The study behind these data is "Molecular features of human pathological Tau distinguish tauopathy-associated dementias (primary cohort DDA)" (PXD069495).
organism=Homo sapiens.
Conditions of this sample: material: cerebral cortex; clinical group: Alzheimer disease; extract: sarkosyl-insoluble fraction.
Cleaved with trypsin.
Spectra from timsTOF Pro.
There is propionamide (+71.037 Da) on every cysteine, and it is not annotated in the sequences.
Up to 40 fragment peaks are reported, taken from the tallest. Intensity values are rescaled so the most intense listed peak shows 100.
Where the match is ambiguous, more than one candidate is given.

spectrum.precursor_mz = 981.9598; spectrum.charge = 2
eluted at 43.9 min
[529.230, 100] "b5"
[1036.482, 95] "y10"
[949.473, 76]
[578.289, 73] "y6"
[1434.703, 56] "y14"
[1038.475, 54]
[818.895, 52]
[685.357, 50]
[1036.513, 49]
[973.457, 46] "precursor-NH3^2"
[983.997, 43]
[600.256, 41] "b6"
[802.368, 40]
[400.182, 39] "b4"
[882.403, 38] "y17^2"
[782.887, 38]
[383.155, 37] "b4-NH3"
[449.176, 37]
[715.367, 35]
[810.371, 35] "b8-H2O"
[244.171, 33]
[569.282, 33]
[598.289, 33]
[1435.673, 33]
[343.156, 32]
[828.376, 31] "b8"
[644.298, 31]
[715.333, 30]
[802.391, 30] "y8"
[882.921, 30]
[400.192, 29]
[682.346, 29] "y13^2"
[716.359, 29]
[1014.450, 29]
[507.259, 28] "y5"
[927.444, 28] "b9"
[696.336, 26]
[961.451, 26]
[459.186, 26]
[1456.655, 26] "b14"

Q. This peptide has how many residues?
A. Peptide length = 19 residues.

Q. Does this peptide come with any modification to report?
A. None to report.

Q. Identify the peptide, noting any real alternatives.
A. AQEAEALDVSFSHASSSAR
Match probability: 0.99

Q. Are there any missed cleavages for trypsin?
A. The peptide contains none.

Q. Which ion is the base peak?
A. For m/z 529.230, the assignment is b5: the first 5 residues (AQEAE), charge 1+.

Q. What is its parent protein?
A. Protein piccolo (PCLO, Q9Y6V0), residues 4318 to 4336.